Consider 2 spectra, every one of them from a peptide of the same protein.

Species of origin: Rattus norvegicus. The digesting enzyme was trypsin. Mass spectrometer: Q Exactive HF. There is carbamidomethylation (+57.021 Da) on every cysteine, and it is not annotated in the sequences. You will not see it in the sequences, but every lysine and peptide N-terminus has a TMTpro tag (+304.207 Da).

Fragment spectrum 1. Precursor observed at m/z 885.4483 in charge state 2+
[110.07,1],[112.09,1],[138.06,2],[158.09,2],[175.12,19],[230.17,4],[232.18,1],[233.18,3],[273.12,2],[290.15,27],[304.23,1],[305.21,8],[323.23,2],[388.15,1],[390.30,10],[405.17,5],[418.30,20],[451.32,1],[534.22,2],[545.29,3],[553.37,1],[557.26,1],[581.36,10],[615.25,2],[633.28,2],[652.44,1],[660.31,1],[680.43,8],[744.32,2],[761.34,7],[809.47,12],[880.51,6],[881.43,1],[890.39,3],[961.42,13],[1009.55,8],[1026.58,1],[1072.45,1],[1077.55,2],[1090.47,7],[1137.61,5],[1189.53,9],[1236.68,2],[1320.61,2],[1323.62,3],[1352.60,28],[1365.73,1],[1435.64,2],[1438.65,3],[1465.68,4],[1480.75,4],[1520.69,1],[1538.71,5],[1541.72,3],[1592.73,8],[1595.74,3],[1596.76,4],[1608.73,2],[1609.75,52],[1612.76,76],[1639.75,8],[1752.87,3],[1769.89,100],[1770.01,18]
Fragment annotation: {"y1 +R": 175.12, "y2 +D": 290.15, "y3 +D": 405.17, "y4 +E": 534.22, "y5 +V": 633.28, "y6 +Q": 761.34, "y7 +E": 890.39, "y8 +A": 961.42, "y9 +E": 1090.47, "y10 +V": 1189.53, "y11 +Y": 1352.60, "b1 +I": 418.30, "b2 +Y": 581.36, "b3 +V": 680.43, "b4 +E": 809.47, "b5 +A": 880.51, "b6 +E": 1009.55, "b7 +Q": 1137.61, "b8 +V": 1236.68, "b9 +E": 1365.73, "b10 +D": 1480.75, "y1-NH3": 158.09, "y2-NH3": 273.12, "y3-NH3": 388.15, "y6-NH3": 744.32, "y9-H2O": 1072.45, "a1": 390.30, "a2": 553.37, "a3": 652.44, "p": 1769.89, "R-NH3 immonium": 112.09, "tag ion": 305.21}
Candidate sequences: {"IYVEAEQVEDDR": "99%"}

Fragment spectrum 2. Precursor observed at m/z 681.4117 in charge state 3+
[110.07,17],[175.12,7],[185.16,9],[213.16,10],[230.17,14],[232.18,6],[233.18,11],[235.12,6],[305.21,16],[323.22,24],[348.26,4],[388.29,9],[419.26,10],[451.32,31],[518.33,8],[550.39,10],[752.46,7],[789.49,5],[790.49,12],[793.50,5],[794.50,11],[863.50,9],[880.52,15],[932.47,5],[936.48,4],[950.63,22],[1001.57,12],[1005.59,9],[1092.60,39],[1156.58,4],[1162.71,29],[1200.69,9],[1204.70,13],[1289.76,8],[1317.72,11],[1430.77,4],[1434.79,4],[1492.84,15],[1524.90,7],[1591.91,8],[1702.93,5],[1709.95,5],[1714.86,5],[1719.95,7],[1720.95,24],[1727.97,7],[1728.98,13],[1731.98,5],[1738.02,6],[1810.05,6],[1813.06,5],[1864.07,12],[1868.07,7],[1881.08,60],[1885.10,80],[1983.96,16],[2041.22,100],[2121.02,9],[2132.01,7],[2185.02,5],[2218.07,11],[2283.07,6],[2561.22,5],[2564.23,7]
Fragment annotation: {"y1 +K": 451.32, "y2 +V": 550.39, "y3 +W[+15.9949]": 752.46, "y4 +Q": 880.52, "y6 +PD": 1092.60, "y7 +K": 1524.90, "b1 +N": 419.26, "b2 +V": 518.33, "b3 +K": 950.63, "b5 +PD": 1162.71, "b7 +QW[+15.9949]": 1492.84, "b8 +V": 1591.91, "y4-NH3": 863.50, "tag ion": 305.21}
Candidate sequences: {"NVKPDQW[+15.9949]VK": "90%"}

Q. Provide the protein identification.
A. Aminopeptidase (Npepps, F1M9V7).

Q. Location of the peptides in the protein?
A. IYVEAEQVEDDR (507-518), NVKPDQWVK (573-581).

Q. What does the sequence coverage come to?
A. 21 of 920 residues; coverage 2%.